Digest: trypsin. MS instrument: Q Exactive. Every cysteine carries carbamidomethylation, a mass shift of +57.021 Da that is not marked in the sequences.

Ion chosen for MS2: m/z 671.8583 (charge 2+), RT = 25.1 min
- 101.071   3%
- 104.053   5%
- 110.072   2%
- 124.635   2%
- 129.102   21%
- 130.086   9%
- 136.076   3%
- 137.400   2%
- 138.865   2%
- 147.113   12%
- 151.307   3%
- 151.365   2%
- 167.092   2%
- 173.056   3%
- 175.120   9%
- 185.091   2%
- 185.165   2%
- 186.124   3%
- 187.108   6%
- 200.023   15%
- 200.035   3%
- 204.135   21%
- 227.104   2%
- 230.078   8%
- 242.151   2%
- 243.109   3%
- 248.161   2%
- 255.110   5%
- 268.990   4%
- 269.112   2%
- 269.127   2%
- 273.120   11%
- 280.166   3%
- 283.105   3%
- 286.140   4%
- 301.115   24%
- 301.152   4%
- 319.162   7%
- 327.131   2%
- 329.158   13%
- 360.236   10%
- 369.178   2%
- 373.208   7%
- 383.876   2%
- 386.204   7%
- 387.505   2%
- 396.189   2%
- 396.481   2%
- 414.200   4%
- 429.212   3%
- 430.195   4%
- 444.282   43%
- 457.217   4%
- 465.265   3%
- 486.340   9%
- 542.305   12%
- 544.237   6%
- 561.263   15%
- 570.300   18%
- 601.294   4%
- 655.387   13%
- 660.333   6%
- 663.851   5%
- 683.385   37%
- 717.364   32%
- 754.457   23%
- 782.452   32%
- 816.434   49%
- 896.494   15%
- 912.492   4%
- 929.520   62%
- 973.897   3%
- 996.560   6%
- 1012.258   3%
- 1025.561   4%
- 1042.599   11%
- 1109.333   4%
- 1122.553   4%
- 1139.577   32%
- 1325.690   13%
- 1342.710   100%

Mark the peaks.
* 175.12 = y1
* 360.24 = y3
* 717.36 = y6
* 816.43 = y7
* 929.52 = y8
* 465.27 = y8(2+)
* 1042.60 = y9
* 173.06 = b2
* 230.08 = b3
* 301.12 = b4
* 414.20 = b5
* 912.49 = y8-17
* 283.11 = b4-18
* 396.19 = b5-18
* 273.12 = a4
* 386.20 = a5
* 1342.71 = precursor
* 242.15 = GAI internal
* 301.15 = DGK internal
* 429.21 = QDGK internal
* 101.07 = Q immonium

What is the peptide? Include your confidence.
GDGAILVNQDGKR
Confidence: 99%